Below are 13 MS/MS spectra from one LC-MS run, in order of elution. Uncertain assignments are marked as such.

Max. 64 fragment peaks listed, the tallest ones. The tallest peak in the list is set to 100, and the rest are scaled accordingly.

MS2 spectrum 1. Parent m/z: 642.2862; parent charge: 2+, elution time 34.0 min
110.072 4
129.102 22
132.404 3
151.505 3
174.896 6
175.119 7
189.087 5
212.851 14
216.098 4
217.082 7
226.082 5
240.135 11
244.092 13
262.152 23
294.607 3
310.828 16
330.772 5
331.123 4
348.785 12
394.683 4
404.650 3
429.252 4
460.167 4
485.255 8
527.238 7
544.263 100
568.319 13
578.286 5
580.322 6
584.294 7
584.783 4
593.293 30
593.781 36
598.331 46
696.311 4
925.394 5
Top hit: SENEKPGLS[Phospho]SR, 90%; SENEKPGLSS[Phospho]R, 5%
The doubt is over which residue is modified.
Modified residues: phosphorylation on S9
Molecular formula: C48H83N16O23P
Mass error: +1.9 ppm
Protein match: Ankyrin repeat domain-containing protein 12 (ANKRD12, Q6UB98)
Taxon: Homo sapiens
Ions assigned, taking the likeliest candidate: y1 175.119; y2 262.152; y6 696.311; b2 217.082; b3 331.123; b4 460.167; y6-H3PO4 598.331; y9-H3PO4^2 485.255; a2 189.087; p-H3PO4^2 593.293

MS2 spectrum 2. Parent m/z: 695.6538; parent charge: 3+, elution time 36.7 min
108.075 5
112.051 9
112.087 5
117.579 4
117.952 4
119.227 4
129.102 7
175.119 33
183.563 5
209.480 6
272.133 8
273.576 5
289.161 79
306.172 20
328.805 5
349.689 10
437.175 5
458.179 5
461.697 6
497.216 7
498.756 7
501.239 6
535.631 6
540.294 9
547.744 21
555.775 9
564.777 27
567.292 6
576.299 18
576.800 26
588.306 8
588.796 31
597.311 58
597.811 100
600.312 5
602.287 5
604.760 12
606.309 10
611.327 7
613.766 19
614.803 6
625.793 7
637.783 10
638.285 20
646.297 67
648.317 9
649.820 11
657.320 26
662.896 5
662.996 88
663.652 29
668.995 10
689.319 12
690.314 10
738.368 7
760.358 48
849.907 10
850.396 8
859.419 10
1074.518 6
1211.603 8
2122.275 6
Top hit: TRRQS[Phospho]SGSATNVASTPDNR, 70%; T[Phospho]RRQSSGSATNVASTPDNR, 20%; TRRQSS[Phospho]GSATNVASTPDNR, 5%
The doubt is over which residue is modified.
Protein match: CLIP-associating protein 1 (CLASP1, Q7Z460)
Taxon: Homo sapiens
Ions assigned, taking the likeliest candidate: y1 175.119; y2 289.161; y4 501.239; y5 602.287; y6 689.319; y7 760.358; y8 859.419; y10 1074.518; b11^2 613.766; y2-NH3 272.133; b5-H3PO4^2 306.172; b6-H3PO4^2 349.689; b8-H2O^2 461.697; b9-H2O^2 497.216; b10-H2O^2 547.744; b11-H3PO4^2 564.777; b11-H2O^2 604.760; b17-H3PO4^2 849.907; p-H3PO4^3 662.996; imm R-NH3 112.087

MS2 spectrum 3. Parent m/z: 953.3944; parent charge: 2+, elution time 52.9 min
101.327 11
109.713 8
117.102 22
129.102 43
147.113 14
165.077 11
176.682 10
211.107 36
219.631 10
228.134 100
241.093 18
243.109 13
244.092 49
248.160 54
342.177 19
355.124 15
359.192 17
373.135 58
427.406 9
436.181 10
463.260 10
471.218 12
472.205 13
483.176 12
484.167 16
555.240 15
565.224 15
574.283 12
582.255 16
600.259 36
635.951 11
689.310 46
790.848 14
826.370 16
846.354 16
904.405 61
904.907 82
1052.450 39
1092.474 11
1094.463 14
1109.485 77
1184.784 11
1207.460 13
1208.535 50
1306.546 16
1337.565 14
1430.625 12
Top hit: VQNEEVGPEHDS[Phospho]QETK, 98%
Modified residues: phosphorylation on S12
Molecular formula: C74H117N22O35P
Mass error: -2.5 ppm
Protein match: CapZ-interacting protein (RCSD1, Q6JBY9)
Taxon: Homo sapiens
Ions assigned: y1 147.113; y2 248.160; y10 1207.460; b2 228.134; b3 342.177; b4 471.218; b5 600.259; y1-H2O 129.102; y3-H2O 359.192; y5-H3PO4 574.283; y6-H3PO4 689.310; y7-H3PO4 826.370; y10-H3PO4 1109.485; y10-H3PO4^2 555.240; y14-H3PO4^2 790.848; b2-NH3 211.107; b5-H2O 582.255; p-H3PO4^2 904.405; int QN 243.109; int NE 244.092; int NEE-H2O 355.124; int NEE 373.135; int NEEV 472.205; p-H3PO4^2 isotope 904.907

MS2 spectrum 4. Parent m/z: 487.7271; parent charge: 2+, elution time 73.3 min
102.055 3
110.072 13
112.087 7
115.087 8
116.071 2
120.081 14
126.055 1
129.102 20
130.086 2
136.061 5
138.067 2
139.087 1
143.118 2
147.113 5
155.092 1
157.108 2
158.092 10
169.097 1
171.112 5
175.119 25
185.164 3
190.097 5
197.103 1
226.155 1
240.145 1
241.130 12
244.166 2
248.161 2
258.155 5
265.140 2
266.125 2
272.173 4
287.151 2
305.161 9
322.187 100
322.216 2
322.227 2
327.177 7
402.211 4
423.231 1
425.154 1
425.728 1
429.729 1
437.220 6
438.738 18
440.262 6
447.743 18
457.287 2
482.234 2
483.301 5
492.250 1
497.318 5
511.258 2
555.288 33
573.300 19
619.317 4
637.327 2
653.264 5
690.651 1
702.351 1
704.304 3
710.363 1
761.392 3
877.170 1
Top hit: TRS[Phospho]LDFR, 99%
Modified residues: phosphorylation on S3
Molecular formula: C38H64N13O15P
Mass error: +1.4 ppm
Protein match: Rabenosyn-5 (RBSN, Q9H1K0)
Taxon: Homo sapiens
Ions assigned: y1 175.119; y2 322.187; b2 258.155; b3 425.154; b5 653.264; y1-H2O 157.108; y1-NH3 158.092; y2-NH3 305.161; y5-H3PO4 619.317; b2-H2O 240.145; b2-NH3 241.130; b3-H3PO4 327.177; b4-H3PO4 440.262; b5-H3PO4 555.288; b6-H3PO4 702.351; p-H3PO4^2 438.738; imm R-NH3 112.087; imm F 120.081

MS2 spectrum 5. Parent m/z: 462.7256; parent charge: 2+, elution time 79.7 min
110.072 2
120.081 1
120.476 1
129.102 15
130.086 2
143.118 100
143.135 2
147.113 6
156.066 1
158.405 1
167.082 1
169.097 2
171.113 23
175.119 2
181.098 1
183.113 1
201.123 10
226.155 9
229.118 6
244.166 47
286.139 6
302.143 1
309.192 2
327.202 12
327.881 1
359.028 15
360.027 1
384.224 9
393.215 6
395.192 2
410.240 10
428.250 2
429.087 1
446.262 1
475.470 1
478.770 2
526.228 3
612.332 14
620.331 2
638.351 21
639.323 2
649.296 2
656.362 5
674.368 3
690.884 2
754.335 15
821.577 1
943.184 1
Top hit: AVDITT[Phospho]PK, 95%; AVDIT[Phospho]TPK, 5%
The doubt is over which residue is modified.
Modified residues: phosphorylation on T6
Molecular formula: C37H66N9O16P
Mass error: +0.1 ppm
Protein match: PC4 and SFRS1-interacting protein (PSIP1, O75475)
Taxon: Homo sapiens
Ions assigned, taking the likeliest candidate: y1 147.113; y2 244.166; y4 526.228; y6 754.335; b2 171.113; b3 286.139; y1-H2O 129.102; y1-NH3 130.086; y2-H2O 226.155; y3-H3PO4 327.202; y4-H3PO4 428.250; y6-H3PO4 656.362; a2 143.118; int DI-CO 201.123; int DI 229.118

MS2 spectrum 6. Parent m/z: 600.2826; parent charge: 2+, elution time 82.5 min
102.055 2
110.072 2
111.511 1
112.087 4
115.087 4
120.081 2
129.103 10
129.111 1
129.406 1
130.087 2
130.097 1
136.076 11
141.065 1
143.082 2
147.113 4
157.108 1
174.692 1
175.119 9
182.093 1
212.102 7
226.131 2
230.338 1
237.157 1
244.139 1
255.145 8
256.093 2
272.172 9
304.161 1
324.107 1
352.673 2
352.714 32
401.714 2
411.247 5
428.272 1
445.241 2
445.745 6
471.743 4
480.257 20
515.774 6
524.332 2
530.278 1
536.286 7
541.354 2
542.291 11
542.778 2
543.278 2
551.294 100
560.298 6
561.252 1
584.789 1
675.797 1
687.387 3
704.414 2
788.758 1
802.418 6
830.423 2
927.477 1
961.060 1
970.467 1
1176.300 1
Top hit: AAS[Phospho]ADYLRPR, 99%
Modified residues: phosphorylation on S3
Molecular formula: C48H79N16O18P
Mass error: +0.9 ppm
Protein match: Eukaryotic translation initiation factor 4E transporter (EIF4ENIF1, Q9NRA8)
Taxon: Homo sapiens
Ions assigned: y1 175.119; y2 272.172; y3 428.272; y4 541.354; y5 704.414; y5^2 352.714; y7^2 445.745; b2 143.082; y1-H2O 157.108; y2-NH3 255.145; y3-NH3 411.247; y4-NH3 524.332; y5-NH3 687.387; y6-NH3 802.418; y6-NH3^2 401.714; y8-H3PO4^2 480.257; y9-H3PO4^2 515.774; b3-H3PO4 212.102; b8-H3PO4 830.423; b9-H3PO4 927.477; a2 115.087; p-H3PO4^2 551.294; imm R-NH3 112.087; imm Y 136.076

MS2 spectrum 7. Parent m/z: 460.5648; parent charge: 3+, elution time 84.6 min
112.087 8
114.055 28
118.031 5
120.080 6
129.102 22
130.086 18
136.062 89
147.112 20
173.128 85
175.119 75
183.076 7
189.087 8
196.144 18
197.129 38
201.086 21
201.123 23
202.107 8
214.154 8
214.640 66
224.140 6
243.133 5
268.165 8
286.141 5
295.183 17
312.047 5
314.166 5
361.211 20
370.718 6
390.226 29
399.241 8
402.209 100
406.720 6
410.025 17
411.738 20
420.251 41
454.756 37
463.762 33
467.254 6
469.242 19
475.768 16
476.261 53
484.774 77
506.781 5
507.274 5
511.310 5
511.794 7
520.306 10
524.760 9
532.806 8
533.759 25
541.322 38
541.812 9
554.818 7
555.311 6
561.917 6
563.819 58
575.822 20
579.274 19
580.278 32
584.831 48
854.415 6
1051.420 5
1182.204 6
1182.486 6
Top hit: [Acetyl]-ASLEVSRS[Phospho]PRR, 90%; [Acetyl]-ASLEVS[Phospho]RSPRR, 5%
The doubt is over which residue is modified.
Modified residues: acetylation on the N-terminus and phosphorylation on S8
Molecular formula: C53H95N20O21P
Mass error: +0.5 ppm
Protein match: Dolichol-phosphate mannosyltransferase subunit 1 (DPM1, O60762)
Taxon: Homo sapiens
Ions assigned, taking the likeliest candidate: y1 175.119; y3^2 214.640; y7^2 469.242; y8^2 533.759; b1 114.055; b2 201.086; b3 314.166; y6-H3PO4^2 370.718; y7-H3PO4^2 420.251; y8-H3PO4^2 484.774; y8-H2O^2 524.760; y9-H3PO4^2 541.322; y10-H3PO4^2 584.831; b2-H2O 183.076; imm R-NH3 112.087

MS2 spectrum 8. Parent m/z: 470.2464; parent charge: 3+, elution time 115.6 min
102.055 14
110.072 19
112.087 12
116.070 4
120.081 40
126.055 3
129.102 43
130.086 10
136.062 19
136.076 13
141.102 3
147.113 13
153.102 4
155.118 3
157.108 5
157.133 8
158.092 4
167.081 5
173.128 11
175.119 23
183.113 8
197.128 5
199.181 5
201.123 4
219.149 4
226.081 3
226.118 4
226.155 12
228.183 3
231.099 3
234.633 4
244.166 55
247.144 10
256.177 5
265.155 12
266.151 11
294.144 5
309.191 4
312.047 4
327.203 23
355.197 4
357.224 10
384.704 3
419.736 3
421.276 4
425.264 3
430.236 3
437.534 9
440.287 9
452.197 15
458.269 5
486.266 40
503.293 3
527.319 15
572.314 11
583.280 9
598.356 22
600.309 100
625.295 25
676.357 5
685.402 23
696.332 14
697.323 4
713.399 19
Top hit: RVTENLASLT[Phospho]PK, 95%
Modified residues: phosphorylation on T10
Molecular formula: C57H102N17O22P
Mass error: +3.6 ppm
Protein match: Splicing factor ESS-2 homolog (ESS2, Q96DF8)
Taxon: Homo sapiens
Ions assigned: y1 147.113; y2 244.166; y5 625.295; y6 696.332; b2 256.177; b3 357.224; b4 486.266; b5 600.309; b6 713.399; b10^2 583.280; y1-H2O 129.102; y1-NH3 130.086; y2-H2O 226.155; y3-H3PO4 327.203; y4-H3PO4 440.287; y5-H3PO4 527.319; y6-H3PO4 598.356; b2-NH3^2 120.081; b4-H2O^2 234.633; a2 228.183; a4 458.269; a5 572.314; a6 685.402; int VT-CO 173.128; int VT-H2O 183.113; int VT 201.123; int TE 231.099; imm E 102.055; imm R-NH3 112.087

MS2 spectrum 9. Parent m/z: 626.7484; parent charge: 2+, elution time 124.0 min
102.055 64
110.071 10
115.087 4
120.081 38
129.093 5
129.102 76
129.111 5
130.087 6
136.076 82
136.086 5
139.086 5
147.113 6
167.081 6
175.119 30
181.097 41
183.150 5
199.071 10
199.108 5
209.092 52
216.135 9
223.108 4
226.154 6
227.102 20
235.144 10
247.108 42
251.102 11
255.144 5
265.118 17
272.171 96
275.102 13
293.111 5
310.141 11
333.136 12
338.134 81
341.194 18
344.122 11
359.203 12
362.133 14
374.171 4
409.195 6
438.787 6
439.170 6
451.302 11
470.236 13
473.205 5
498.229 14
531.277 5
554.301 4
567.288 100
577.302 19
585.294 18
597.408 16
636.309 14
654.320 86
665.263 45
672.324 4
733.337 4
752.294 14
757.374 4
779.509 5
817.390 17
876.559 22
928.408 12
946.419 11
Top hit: [Gln->pyro-Glu]-QPEYSPES[Phospho]PR, 99%
Modified residues: cyclisation to pyroglutamate on the N-terminus and phosphorylation on S8
Molecular formula: C51H74N13O22P
Mass error: +1.1 ppm
Protein match: Coiled-coil domain-containing protein 86 (CCDC86, Q9H6F5)
Taxon: Homo sapiens
Ions assigned: y1 175.119; y2 272.171; y3 439.170; y5 665.263; y5^2 333.136; y6 752.294; b2 209.092; b3 338.134; y2-NH3 255.144; y3-H3PO4 341.194; y4-H3PO4 470.236; y5-H3PO4 567.288; y6-H3PO4 654.320; y7-H3PO4 817.390; y7-H3PO4^2 409.195; y8-H3PO4 946.419; a2 181.097; a3 310.141; int PE-CO 199.108; int YS-CO 223.108; int PE 227.102; int YS 251.102; int EY-CO 265.118; int EY-H2O 275.102; int EY 293.111; imm E 102.055; imm Y 136.076

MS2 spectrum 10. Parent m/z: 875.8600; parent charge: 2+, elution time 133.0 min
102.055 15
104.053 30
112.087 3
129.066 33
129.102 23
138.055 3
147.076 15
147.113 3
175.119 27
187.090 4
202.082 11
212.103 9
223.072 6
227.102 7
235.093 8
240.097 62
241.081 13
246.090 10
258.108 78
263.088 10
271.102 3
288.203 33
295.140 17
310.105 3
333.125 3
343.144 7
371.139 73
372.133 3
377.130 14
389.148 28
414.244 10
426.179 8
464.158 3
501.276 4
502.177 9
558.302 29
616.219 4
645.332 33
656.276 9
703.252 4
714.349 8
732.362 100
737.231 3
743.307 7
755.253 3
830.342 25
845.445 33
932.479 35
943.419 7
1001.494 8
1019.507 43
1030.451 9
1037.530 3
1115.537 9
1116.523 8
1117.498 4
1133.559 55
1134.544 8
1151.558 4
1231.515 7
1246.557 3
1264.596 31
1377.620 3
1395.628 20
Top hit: EQMMNSSISSGSGS[Phospho]LR, 90%; EQMMNSSISSGS[Phospho]GSLR, 10%
The doubt is over which residue is modified.
Modified residues: phosphorylation on S14
Molecular formula: C64H112N21O30PS2
Mass error: -0.5 ppm
Protein match: Disks large homolog 1 (DLG1, Q12959)
Taxon: Homo sapiens
Ions assigned, taking the likeliest candidate: y1 175.119; y2 288.203; y6 656.276; y7 743.307; y8 830.342; y9 943.419; y10 1030.451; y11 1117.498; b2 258.108; b3 389.148; y4-H3PO4 414.244; y5-H3PO4 501.276; y6-H3PO4 558.302; y7-H3PO4 645.332; y8-H3PO4 732.362; y9-H3PO4 845.445; y10-H3PO4 932.479; y11-H3PO4 1019.507; y12-H3PO4 1133.559; y13-H3PO4 1264.596; y14-H3PO4 1395.628; b2-H2O 240.097; b2-NH3 241.081; b3-H2O 371.139; b4-H2O 502.177; b5-H2O 616.219; b6-H2O 703.252; a1 102.055; int NS 202.082; int MM-CO 235.093; int MN 246.090; int MM 263.088; int MNS 333.125; int MMN 377.130; imm M 104.053; imm R-NH3 112.087

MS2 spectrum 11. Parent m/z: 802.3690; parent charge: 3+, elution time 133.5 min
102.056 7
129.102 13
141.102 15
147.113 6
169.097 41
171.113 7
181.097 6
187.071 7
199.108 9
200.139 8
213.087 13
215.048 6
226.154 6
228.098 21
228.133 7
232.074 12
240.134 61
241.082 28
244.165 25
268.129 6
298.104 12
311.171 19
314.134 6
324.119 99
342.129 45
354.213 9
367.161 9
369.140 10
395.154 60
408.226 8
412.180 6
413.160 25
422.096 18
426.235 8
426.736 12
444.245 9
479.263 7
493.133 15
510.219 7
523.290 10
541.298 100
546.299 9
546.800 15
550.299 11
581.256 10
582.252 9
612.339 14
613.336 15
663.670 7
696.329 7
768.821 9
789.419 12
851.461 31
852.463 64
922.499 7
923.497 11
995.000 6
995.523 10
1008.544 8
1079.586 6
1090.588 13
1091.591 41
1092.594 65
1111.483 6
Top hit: AC[Carbamidomethyl]SPTSGS[Phospho]PTAGTAATAEHVVQPK, 30%; AC[Carbamidomethyl]S[Phospho]PTSGSPTAGTAATAEHVVQPK, 20%; AC[Carbamidomethyl]SPT[Phospho]SGSPTAGTAATAEHVVQPK, 20%; AC[Carbamidomethyl]SPTS[Phospho]GSPTAGTAATAEHVVQPK, 15%
The doubt is over which residue is modified.
Protein match: PR domain zinc finger protein 1 (PRDM1, O75626)
Taxon: Homo sapiens
Ions assigned, taking the likeliest candidate: y1 147.113; y2 244.165; y6^2 354.213; y9 1008.544; y10 1079.586; y16^2 789.419; y21^3 696.329; b2 232.074; y1-H2O 129.102; y2-H2O 226.154; y21-H3PO4^2 995.000; imm E 102.056

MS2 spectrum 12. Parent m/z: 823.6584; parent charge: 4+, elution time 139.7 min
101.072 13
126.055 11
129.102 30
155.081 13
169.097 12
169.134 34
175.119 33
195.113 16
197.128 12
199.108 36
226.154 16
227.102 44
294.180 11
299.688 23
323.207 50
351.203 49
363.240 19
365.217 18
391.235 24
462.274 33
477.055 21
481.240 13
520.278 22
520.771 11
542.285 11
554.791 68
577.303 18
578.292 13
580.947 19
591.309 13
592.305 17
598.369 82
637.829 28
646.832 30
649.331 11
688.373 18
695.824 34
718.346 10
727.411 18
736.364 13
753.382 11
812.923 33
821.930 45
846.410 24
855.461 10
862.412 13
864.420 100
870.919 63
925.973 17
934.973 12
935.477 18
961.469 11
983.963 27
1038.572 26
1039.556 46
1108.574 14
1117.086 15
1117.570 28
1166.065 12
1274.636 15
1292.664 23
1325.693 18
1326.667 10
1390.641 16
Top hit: KYGGSVGSQPPPVAPEPGPVPSS[Phospho]PSQEPPTKR, 90%
Modified residues: phosphorylation on S23
Molecular formula: C142H224N39O49P
Mass error: +2.2 ppm
Protein match: UBX domain-containing protein 1 (UBXN1, Q04323)
Taxon: Homo sapiens
Ions assigned: y1 175.119; y5 598.369; y5^2 299.688; y6 727.411; y7 855.461; y9 1039.556; y9^2 520.278; y12 1390.641; y12^2 695.824; y16^2 870.919; y16^3 580.947; y18^2 983.963; y22^2 1166.065; b6 592.305; b7 649.331; b8 736.364; b9 864.420; b10 961.469; b10^2 481.240; b12^2 578.292; b14 1325.693; y10-H3PO4 1108.574; y10-H3PO4^2 554.791; y12-H3PO4 1292.664; y12-H3PO4^2 646.832; y16-H3PO4^2 821.930; y16-NH3^2 862.412; y18-H3PO4^2 934.973; y22-H3PO4^2 1117.086; b8-H2O 718.346; b9-H2O 846.410; b11-H2O^2 520.771; int PG 155.081; int AP 169.097; int PV-CO 169.134; int PP 195.113; int PV 197.128; int PT 199.108; int PE 227.102; int PPV 294.180; int PGPV 351.203; int PPVA 365.217; int PPPV 391.235; int PPPVA 462.274; imm Q 101.072; y18-H3PO4^2 isotope 935.477

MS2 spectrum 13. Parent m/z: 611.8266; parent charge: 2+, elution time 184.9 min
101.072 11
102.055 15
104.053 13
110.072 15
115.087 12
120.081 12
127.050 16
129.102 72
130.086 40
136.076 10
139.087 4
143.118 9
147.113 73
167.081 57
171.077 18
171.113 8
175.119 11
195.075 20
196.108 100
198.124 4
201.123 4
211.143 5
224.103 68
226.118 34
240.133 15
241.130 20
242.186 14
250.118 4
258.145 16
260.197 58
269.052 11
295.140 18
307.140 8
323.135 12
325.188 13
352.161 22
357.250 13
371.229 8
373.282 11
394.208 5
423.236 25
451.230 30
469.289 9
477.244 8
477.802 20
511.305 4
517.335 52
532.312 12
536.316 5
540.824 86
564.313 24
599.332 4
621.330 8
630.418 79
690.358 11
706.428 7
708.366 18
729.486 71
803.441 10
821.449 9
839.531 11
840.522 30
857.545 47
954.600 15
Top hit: TS[Phospho]PQVLGSILK, 95%; T[Phospho]SPQVLGSILK, 5%
The doubt is over which residue is modified.
Modified residues: phosphorylation on S2
Molecular formula: C51H92N13O19P
Mass error: +1.3 ppm
Protein match: FMR1-interacting protein NUFIP2 (NUFIP2, Q7Z417)
Taxon: Homo sapiens
Ions assigned, taking the likeliest candidate: y1 147.113; y2 260.197; y3 373.282; y5 517.335; y6 630.418; y7 729.486; y8 857.545; y9 954.600; y9^2 477.802; b2 269.052; y1-H2O 129.102; y1-NH3 130.086; y2-H2O 242.186; y8-H2O 839.531; y8-NH3 840.522; y9-NH3^2 469.289; b2-H3PO4 171.077; int LGS-H2O 240.133; int LGS 258.145; int PQV 325.188; int LGSI 371.229; imm Q 101.072

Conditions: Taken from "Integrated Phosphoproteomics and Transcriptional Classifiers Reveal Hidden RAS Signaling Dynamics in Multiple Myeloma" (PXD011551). Taxonomy: Homo sapiens. The sample: health: multiple myeloma; strain: AMO-1; extract: phosphopeptide enrichment (Fe3+-IMAC). Cleavage enzyme: trypsin. Spectra were acquired by HCD fragmentation; the instrument was Q Exactive Plus.